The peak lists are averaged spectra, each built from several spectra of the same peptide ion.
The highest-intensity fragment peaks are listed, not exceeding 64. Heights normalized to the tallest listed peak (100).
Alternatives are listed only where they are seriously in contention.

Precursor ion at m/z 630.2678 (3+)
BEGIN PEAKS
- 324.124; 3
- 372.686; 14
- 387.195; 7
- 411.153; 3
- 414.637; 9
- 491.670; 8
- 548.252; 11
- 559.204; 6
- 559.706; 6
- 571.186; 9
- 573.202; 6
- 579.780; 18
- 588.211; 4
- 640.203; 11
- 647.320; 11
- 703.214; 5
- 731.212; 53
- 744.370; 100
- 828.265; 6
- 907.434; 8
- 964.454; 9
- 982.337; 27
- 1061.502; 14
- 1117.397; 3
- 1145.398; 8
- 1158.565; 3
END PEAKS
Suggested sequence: DHASC(cam)C(cam)PPGYPVC(cam)NVR
Posterior probability: 99%
Elemental formula: C77H117N25O25S3; Calculated monoisotopic mass: 1887.7815 Da; Bonds covered: 10 of 15; Residues the ladder does not order: D1-A3, C13-R16
Fragment matches:
| m/z | ion |
|---|---|
| 324.124 | b3 |
| 372.686 | y6²⁺ |
| 411.153 | b4 |
| 414.637 | b7²⁺ |
| 491.670 | b9²⁺ |
| 548.252 | y4 |
| 571.186 | b5 |
| 573.202 | b10²⁺ |
| 579.780 | y10²⁺ |
| 647.320 | y5 |
| 703.214 | a6 |
| 731.212 | b6 |
| 744.370 | y6 |
| 828.265 | b7 |
| 907.434 | y7 |
| 964.454 | y8 |
| 982.337 | b9 |
| 1061.502 | y9 |
| 1117.397 | a10 |
| 1145.398 | b10 |
| 1158.565 | y10 |

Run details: Source species: Zea mays. Note that fragmentation was by CID.